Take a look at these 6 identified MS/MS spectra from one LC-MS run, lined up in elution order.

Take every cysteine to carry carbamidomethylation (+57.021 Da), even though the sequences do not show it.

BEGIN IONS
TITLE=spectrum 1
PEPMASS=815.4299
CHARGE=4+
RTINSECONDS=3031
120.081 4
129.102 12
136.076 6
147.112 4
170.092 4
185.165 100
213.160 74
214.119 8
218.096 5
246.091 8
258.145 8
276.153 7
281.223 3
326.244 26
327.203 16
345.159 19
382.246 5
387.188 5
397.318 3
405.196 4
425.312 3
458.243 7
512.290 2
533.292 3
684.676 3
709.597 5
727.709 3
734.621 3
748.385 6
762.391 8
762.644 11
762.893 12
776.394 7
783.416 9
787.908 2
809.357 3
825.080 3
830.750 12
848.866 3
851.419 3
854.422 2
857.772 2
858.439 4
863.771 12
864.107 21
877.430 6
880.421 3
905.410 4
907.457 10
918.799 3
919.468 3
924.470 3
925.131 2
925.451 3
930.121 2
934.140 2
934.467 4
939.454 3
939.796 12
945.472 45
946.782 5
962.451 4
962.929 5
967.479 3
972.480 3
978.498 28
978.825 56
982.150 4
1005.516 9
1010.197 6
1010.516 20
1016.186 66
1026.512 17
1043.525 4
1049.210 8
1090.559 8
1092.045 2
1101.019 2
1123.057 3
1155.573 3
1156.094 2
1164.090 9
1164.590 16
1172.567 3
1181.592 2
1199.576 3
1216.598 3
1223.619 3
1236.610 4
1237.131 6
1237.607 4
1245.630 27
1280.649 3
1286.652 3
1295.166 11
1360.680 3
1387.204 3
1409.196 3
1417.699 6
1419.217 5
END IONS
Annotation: {"147.11": "y1 +K", "276.15": "y2 +E", "405.20": "y3 +E", "533.29": "y4 +K", "748.39": "y6 +NT", "877.43": "y7 +E", "1005.52": "y8 +K", "783.42": "y12++", "1026.51": "y16++", "684.68": "y16+++", "1090.56": "y17++ +K", "1164.09": "y18++ +F", "776.39": "y18+++", "1245.63": "y19++ +Y", "830.75": "y19+++", "1295.17": "y20++ +V", "863.77": "y20+++", "1360.68": "y21++ +M", "907.46": "y21+++", "1417.70": "y22++ +N", "945.47": "y22+++", "978.50": "y23+++ +V", "1016.19": "y24+++ +L", "762.39": "y24++++", "1049.21": "y25+++ +V", "213.16": "b2 +LV", "326.24": "b3 +L", "425.31": "b4 +V", "129.10": "y1-H2O", "258.15": "y2-H2O", "387.19": "y3-H2O", "925.45": "y14-NH3++", "1155.57": "y18-NH3++", "1236.61": "y19-H2O++", "1286.65": "y20-NH3++", "1409.20": "y22-NH3++", "185.17": "a2", "397.32": "a4", "214.12": "internal VN", "218.10": "internal NM-CO", "246.09": "internal NM", "327.20": "internal LVN", "345.16": "internal VNM", "458.24": "internal LVNM", "120.08": "immonium F", "136.08": "immonium Y", "762.64": "y24++++ iso1", "762.89": "y24++++ iso2", "864.11": "y20+++ iso1", "978.83": "y23+++ iso1", "1164.59": "y18++ iso1"}
Sequence: LVLVNMVYFKGQWDREFKKENTKEEK
P(correct): 0.99

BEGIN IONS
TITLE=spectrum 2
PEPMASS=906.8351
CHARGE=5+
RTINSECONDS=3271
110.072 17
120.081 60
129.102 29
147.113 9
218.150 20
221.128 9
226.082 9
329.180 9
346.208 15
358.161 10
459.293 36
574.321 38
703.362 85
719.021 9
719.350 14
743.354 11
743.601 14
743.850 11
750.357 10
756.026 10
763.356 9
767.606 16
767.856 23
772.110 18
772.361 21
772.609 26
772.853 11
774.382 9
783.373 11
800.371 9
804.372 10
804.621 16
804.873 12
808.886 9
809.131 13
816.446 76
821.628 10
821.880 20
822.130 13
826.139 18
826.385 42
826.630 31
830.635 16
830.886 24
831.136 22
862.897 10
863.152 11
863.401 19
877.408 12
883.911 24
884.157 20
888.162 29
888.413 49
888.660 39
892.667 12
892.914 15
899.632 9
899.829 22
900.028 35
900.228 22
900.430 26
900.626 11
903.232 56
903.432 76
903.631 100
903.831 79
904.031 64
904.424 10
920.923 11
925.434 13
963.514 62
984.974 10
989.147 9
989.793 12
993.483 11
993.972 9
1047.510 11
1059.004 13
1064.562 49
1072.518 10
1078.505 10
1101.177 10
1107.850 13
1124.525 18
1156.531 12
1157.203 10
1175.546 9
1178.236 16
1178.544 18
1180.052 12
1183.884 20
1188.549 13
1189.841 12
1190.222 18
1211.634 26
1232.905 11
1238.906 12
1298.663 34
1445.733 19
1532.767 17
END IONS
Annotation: {"147.11": "y1 +K", "218.15": "y2 +A", "346.21": "y3 +Q", "459.29": "y4 +L", "574.32": "y5 +D", "703.36": "y6 +E", "816.45": "y7 +L", "963.51": "y8 +F", "1064.56": "y9 +T", "1211.63": "y10 +F", "1298.66": "y11 +S", "1445.73": "y12 +F", "1532.77": "y13 +S", "993.48": "y17++", "1059.00": "y18++ +M", "1124.53": "y19++ +M", "1188.55": "y20++ +Q", "989.15": "y26+++", "783.37": "b12++", "877.41": "b14++ +ST", "920.92": "b15++ +S", "984.97": "b16++ +K", "719.02": "b18+++ +SV", "925.43": "b23+++", "1238.91": "b31+++", "129.10": "y1-H2O", "329.18": "y3-NH3", "226.08": "b2-H2O", "903.23": "p-H2O^5", "903.43": "p-NH3^5", "358.16": "internal LED", "110.07": "immonium H", "120.08": "immonium F", "719.35": "b18+++ iso1", "903.63": "p-NH3^5 iso1", "903.83": "p-NH3^5 iso2", "904.03": "p-NH3^5 iso3"}
Sequence: ENTKEEKFWMNKSTSKSVQMMTQSHSFSFTFLEDLQAK
P(correct): 0.99

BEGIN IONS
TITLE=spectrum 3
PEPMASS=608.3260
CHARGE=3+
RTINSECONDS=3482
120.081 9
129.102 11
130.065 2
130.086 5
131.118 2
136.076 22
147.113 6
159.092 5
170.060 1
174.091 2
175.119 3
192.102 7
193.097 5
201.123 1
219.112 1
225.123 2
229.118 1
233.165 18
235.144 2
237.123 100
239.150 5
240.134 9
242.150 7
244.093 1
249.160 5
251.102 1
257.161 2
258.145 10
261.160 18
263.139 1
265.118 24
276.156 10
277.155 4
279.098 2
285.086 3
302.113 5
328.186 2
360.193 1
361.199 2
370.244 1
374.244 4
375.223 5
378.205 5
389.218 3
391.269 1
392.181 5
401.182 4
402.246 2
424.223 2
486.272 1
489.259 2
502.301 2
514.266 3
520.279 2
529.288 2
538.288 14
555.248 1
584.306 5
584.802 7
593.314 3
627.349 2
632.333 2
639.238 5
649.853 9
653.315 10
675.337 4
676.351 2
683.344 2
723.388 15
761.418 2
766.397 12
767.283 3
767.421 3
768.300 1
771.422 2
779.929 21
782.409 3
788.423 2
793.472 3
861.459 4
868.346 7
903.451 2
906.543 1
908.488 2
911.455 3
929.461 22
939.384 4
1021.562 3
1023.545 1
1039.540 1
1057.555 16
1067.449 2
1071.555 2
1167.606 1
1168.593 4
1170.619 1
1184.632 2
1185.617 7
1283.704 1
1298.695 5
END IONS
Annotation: {"147.11": "y1 +K", "276.16": "y2 +E", "375.22": "y3 +V", "538.29": "y4 +Y", "653.32": "y5 +D", "766.40": "y6 +L", "929.46": "y7 +Y", "1185.62": "y9 +QK", "593.31": "y9++", "1298.70": "y10 +L", "649.85": "y10++", "723.39": "y11++ +F", "779.93": "y12++ +L", "861.46": "y13++ +Y", "265.12": "b2 +TY", "378.21": "b3 +L", "529.29": "b8++", "129.10": "y1-H2O", "130.09": "y1-NH3", "258.15": "y2-H2O", "520.28": "y4-H2O", "911.46": "y7-H2O", "1039.54": "y8-H2O", "1167.61": "y9-H2O", "1168.59": "y9-NH3", "584.31": "y9-H2O++", "584.80": "y9-NH3++", "771.42": "y12-NH3++", "360.19": "b3-H2O", "237.12": "a2", "201.12": "internal LD-CO", "229.12": "internal LD", "233.17": "internal LF-CO", "235.14": "internal YV-CO", "242.15": "internal LQ", "249.16": "internal YL-CO", "251.10": "internal DY-CO", "257.16": "internal QK", "261.16": "internal LF", "263.14": "internal YV", "277.16": "internal YL", "279.10": "internal DY", "370.24": "internal LQK", "374.24": "internal LFL", "389.22": "internal FLQ", "392.18": "internal YLD", "424.22": "internal YLF", "502.30": "internal LFLQ", "555.25": "internal YLDY", "120.08": "immonium F", "136.08": "immonium Y"}
Sequence: TYLFLQKYLDYVEK
P(correct): 0.99

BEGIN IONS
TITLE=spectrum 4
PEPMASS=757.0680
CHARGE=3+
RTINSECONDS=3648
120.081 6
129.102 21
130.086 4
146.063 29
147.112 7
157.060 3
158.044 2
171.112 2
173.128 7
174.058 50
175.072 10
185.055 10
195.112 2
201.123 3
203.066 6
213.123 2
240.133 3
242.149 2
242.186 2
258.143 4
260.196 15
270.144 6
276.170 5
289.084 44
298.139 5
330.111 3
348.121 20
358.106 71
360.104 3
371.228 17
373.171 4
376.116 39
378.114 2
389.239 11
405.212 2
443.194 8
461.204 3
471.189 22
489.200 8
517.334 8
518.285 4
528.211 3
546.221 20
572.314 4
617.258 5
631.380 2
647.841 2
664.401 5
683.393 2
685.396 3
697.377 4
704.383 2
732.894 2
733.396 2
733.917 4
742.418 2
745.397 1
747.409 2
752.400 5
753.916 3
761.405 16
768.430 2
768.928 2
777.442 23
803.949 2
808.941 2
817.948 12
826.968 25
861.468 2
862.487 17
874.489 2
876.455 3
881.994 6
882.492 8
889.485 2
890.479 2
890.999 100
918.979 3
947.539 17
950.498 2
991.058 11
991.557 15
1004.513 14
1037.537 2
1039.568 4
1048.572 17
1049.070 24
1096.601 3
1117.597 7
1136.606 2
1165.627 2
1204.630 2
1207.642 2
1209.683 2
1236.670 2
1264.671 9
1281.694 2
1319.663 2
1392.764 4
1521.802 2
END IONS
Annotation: {"147.11": "y1 +K", "260.20": "y2 +L", "389.24": "y3 +E", "517.33": "y4 +K", "664.40": "y5 +F", "1096.60": "y9", "1209.68": "y10 +L", "683.39": "y11++ +R", "733.92": "y12++ +T", "777.44": "y13++ +S", "826.97": "y14++ +V", "862.49": "y15++ +A", "891.00": "y16++ +G", "947.54": "y17++ +L", "991.06": "y18++ +S", "1048.57": "y19++ +D", "174.06": "b1 +[Acetyl]-M", "289.08": "b2 +D", "376.12": "b3 +S", "489.20": "b4 +L", "546.22": "b5 +G", "617.26": "b6 +A", "129.10": "y1-H2O", "130.09": "y1-NH3", "242.19": "y2-H2O", "371.23": "y3-H2O", "768.43": "y13-H2O++", "768.93": "y13-NH3++", "881.99": "y16-H2O++", "882.49": "y16-NH3++", "358.11": "b3-H2O", "471.19": "b4-H2O", "528.21": "b5-H2O", "146.06": "a1", "348.12": "a3", "461.20": "a4", "171.11": "internal LG", "173.13": "internal SL-CO", "175.07": "internal DS-CO", "185.06": "internal DS-H2O", "201.12": "internal SL", "203.07": "internal DS", "240.13": "internal KE-H2O", "242.15": "internal LGA", "258.14": "internal KE", "276.17": "internal FK", "373.17": "internal DSLG", "405.21": "internal FKE", "120.08": "immonium F", "991.56": "y18++ iso1", "1049.07": "y19++ iso1"}
Sequence: [Acetyl]-MDSLGAVSTRLGFDLFKELK
P(correct): 0.99

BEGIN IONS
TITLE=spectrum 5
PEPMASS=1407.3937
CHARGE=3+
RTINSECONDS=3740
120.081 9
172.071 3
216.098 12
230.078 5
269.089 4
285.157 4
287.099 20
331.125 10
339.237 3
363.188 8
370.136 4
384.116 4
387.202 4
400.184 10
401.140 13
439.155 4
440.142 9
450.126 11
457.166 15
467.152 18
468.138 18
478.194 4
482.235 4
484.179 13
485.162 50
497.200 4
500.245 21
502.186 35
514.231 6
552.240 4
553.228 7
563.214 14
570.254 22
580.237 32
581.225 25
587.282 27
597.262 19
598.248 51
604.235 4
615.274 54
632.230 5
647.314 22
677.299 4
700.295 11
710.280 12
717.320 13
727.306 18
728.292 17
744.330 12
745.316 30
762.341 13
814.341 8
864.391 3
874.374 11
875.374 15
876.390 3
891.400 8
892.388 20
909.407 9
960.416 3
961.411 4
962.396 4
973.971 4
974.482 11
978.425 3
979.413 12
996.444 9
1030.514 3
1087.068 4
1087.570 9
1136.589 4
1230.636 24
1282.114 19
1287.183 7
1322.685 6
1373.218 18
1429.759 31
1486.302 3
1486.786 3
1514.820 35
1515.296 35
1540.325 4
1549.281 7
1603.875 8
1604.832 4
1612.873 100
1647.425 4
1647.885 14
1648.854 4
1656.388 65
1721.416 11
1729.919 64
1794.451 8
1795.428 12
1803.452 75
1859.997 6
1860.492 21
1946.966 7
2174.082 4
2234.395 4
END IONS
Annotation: {"363.19": "y3 +SEK", "500.25": "y4 +H", "647.31": "y5 +F", "1946.97": "y18", "973.97": "y18++", "1030.51": "y19++ +L", "1087.07": "y20++ +L", "1136.59": "y21++ +V", "1230.64": "y23++ +GM", "1287.18": "y24++ +I", "1322.69": "y25++ +A", "1373.22": "y26++ +T", "1429.76": "y27++ +L", "1486.30": "y28++ +I", "1514.82": "y29++ +G", "1612.87": "y31++ +PV", "1656.39": "y32++ +S", "1729.92": "y33++ +F", "1803.45": "y34++ +F", "1860.00": "y35++ +I", "216.10": "b2 +TN", "331.13": "b3 +D", "502.19": "b5 +GN", "615.27": "b6 +I", "762.34": "b7 +F", "909.41": "b8 +F", "996.44": "b9 +S", "482.24": "y4-H2O", "1603.88": "y31-H2O++", "1647.89": "y32-NH3++", "1721.42": "y33-NH3++", "1794.45": "y34-H2O++", "370.14": "b4-H2O", "484.18": "b5-H2O", "485.16": "b5-NH3", "597.26": "b6-H2O", "598.25": "b6-NH3", "744.33": "b7-H2O", "745.32": "b7-NH3", "891.40": "b8-H2O", "892.39": "b8-NH3", "978.43": "b9-H2O", "979.41": "b9-NH3", "587.28": "a6", "172.07": "internal GN", "230.08": "internal ND", "285.16": "internal GNI", "287.10": "internal NDG", "400.18": "internal DGNI", "401.14": "internal NDGN", "120.08": "immonium F", "1087.57": "y20++ iso1", "1860.49": "y35++ iso1"}
Sequence: TNDGNIFFSPVGILTAIGMVLLGTRGATASQLEEVFHSEK
P(correct): 0.99

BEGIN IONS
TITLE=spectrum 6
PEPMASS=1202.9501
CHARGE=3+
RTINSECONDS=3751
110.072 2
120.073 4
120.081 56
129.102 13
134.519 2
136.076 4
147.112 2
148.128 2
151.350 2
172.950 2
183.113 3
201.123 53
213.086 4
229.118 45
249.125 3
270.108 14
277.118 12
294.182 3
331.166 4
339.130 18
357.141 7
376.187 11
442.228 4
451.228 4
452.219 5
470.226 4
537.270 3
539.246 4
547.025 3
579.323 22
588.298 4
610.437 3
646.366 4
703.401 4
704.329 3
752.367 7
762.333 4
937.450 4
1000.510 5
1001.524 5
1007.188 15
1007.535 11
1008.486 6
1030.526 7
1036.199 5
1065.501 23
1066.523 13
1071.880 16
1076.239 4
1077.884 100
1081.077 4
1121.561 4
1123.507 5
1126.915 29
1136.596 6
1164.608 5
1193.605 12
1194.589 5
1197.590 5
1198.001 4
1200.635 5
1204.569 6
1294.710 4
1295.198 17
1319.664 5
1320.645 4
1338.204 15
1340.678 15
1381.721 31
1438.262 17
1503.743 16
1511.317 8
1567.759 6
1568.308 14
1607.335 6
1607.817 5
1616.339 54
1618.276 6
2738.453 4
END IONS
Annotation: {"147.11": "y1 +K", "294.18": "y2 +F", "579.32": "y4 +RE", "1008.49": "y7 +QWD", "1065.50": "y8 +G", "1193.61": "y9 +K", "1340.68": "y10 +F", "1503.74": "y11 +Y", "752.37": "y11++", "1030.53": "y16++", "1136.60": "y18++ +LV", "1200.64": "y19++ +K", "1294.71": "y21++ +ST", "1338.20": "y22++ +S", "1381.72": "y23++ +S", "1438.26": "y24++ +I", "1616.34": "y28++", "1077.88": "y28+++", "1126.92": "y29+++ +F", "1164.61": "y30+++ +L", "229.12": "b2 +DL", "376.19": "b3 +F", "129.10": "y1-H2O", "588.30": "y9-H2O++", "1607.34": "y28-H2O++", "1607.82": "y28-NH3++", "201.12": "a2", "213.09": "internal PD", "249.13": "internal EF-CO", "270.11": "internal PDG", "277.12": "internal EF", "357.14": "internal PDGS", "470.23": "internal PDGSI", "120.08": "immonium F", "136.08": "immonium Y"}
Sequence: DLFPDGSISSSTKLVLVNMVYFKGQWDREFK
P(correct): 0.99

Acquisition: The sample under study is from Homo sapiens. Protease used: trypsin. The fragmentation method was HCD.